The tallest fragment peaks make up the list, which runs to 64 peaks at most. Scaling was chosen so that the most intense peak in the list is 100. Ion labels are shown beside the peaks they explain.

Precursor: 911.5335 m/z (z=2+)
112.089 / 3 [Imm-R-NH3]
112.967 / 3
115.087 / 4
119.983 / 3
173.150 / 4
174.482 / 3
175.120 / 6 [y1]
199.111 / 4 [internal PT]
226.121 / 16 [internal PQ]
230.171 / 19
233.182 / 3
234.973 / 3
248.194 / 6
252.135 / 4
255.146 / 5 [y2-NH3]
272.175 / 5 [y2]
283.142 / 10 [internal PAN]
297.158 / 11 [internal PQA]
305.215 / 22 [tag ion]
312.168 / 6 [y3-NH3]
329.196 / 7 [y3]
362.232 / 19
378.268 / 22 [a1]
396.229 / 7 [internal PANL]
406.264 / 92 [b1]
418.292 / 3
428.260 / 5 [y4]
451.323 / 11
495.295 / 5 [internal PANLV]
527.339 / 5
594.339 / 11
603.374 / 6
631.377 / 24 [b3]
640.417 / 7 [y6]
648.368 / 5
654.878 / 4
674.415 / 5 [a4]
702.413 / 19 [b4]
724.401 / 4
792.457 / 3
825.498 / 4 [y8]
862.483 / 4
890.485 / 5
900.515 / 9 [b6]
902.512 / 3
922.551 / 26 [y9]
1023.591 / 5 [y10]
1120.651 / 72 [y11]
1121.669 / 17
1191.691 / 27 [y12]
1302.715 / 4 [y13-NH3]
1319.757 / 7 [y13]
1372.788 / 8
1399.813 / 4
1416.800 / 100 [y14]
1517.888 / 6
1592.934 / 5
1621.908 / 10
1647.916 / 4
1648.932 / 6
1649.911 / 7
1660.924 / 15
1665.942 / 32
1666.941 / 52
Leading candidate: [TMTpro]-TPQAPTPANLVVGPR
Certainty: 0.99
Competing matches: none found
PTMs: a TMTpro tag on the N-terminus
Elemental formula: C75[13C]7H137N21[15N]2O23
Theoretical neutral mass: 1821.0433 Da
Precursor mass error: +5.0 ppm
Share of listed intensity explained: 64%
Source protein: Serine/arginine repetitive matrix protein 2 (Srrm2, Q8BTI8)
Taxon: Mus musculus

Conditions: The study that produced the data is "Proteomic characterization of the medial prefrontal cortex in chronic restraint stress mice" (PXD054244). Taxon: Mus musculus. Sample details: material: medial prefrontal cortex. Proteins were proteolysed with trypsin. The mass spectrometer used for acquisition was Orbitrap Fusion Lumos.